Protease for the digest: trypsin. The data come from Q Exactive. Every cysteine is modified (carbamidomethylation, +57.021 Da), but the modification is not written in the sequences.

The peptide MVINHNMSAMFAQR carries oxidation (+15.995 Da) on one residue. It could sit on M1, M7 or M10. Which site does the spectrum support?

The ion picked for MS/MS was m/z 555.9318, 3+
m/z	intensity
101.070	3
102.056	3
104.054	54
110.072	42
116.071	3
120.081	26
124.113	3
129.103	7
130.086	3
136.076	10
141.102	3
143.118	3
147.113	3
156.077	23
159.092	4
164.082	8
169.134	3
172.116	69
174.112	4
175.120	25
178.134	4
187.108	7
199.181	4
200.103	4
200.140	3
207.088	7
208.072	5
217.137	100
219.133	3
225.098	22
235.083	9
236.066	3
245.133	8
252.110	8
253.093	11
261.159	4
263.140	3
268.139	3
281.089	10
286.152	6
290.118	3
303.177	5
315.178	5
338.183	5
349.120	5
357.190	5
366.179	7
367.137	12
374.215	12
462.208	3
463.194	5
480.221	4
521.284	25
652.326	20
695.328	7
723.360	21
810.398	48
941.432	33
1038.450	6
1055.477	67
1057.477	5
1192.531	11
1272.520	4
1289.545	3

The modification resides on M1; written in full, M[Oxidation]VINHNMSAMFAQR. What is seen for y8 at 941.432, y9 at 1055.477 and y10 at 1192.531 fits M1 and does not fit M7. Supporting ion data: y7 at 810.398, y8 at 941.432 and y9 at 1055.477. Fit: M1, not M10.

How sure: 0.90
Annotation: y1 at 175.120; y2 at 303.177; y3 at 374.215; y4 at 521.284; y5 at 652.326; y6 at 723.360; y7 at 810.398; y8 at 941.432; y9 at 1055.477; y10 at 1192.531; y2-17 at 286.152; y3-17 at 357.190; y8-18^2 at 462.208; y9-17 at 1038.450; y11-17 at 1289.545; internal AQ at 200.103; internal NH at 252.110; internal MSA at 290.118; imm Q at 101.070; imm M at 104.054; imm H at 110.072; imm F at 120.081